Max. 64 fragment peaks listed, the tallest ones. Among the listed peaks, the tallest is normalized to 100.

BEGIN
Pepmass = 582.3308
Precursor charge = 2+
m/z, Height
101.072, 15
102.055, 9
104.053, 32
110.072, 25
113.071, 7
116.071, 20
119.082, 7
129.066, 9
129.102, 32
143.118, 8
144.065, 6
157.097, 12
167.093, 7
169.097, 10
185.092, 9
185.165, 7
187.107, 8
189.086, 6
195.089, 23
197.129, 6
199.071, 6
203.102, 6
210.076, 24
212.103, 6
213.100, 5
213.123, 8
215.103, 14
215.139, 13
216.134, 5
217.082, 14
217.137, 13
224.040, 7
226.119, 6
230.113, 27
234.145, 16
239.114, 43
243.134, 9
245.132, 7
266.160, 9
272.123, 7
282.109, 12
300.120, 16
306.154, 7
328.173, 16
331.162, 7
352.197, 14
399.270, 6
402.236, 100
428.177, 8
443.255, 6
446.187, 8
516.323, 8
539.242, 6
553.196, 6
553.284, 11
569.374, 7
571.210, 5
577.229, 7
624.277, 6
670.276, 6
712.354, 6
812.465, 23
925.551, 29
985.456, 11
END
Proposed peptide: THLQDAVPIR[+14.0157]
Reliability: 0.35
Peaks accounted for: imm(Q) (101.072), imm(H) (110.072), b2 (239.114), b3 (352.197), y3 (399.270), y5 (569.374), y7 (812.465), y8 (925.551)

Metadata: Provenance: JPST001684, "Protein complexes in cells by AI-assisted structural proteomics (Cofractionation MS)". The sample was prepared from Bacillus subtilis subsp. subtilis str. 168. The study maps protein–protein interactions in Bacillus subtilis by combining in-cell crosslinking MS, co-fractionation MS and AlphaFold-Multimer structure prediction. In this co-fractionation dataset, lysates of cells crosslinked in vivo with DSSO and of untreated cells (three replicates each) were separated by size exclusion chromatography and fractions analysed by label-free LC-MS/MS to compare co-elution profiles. The sample: strain: 168. For digestion, trypsin was used. Note that the instrument was Q Exactive.